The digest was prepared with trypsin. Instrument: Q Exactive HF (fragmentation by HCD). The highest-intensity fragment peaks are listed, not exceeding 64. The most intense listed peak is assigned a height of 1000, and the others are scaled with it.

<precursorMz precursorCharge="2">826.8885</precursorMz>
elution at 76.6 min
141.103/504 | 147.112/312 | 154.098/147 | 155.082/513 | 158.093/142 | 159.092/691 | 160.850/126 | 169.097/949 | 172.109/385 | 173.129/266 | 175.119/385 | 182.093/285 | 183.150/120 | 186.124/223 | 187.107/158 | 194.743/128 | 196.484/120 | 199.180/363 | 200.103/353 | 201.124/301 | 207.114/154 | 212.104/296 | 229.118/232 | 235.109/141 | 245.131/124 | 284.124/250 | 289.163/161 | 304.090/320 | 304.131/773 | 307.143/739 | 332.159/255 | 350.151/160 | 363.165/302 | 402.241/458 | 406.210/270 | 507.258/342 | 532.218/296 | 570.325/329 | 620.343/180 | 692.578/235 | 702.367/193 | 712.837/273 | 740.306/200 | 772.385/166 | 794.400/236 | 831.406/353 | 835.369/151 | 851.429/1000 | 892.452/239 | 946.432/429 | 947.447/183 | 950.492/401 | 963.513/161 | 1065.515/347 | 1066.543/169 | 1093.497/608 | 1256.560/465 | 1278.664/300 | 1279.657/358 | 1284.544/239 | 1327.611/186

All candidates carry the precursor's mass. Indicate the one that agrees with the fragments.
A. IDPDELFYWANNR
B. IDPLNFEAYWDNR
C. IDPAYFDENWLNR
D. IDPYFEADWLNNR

Answer: C (IDPAYFDENWLNR). Count of matched b and y ions: 5 for A, 5 for B, 11 for C and 6 for D.

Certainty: 99%
Assigned peaks: imm. W 159.092 | y(8) 1093.497 | y(9) 1256.560 | y(3) 402.241 | y(7) 946.432 | y(1) 175.119 | y(6) 831.406 | a(2) 201.124 | y(11)(2+) 712.837 | internal PAY 332.159 | internal DPA 284.124 | b(2) 229.118 | y(5) 702.367 | y(10) 1327.611 | y(2) 289.163 | y(1)-NH3 158.093
Likely interfering peptide: QAYWQIHMDQLDVGSSLTVC[Carbamidomethyl]K [z=3] - y(1) 147.112 | b(2) 200.103 | y(2) 307.143 | b(3) 363.165 | y(3) 406.210 | y(4) 507.258 | y(5) 620.343 | y(7) 794.400 | y(8) 851.429 | y(9) 950.492 | y(10) 1065.515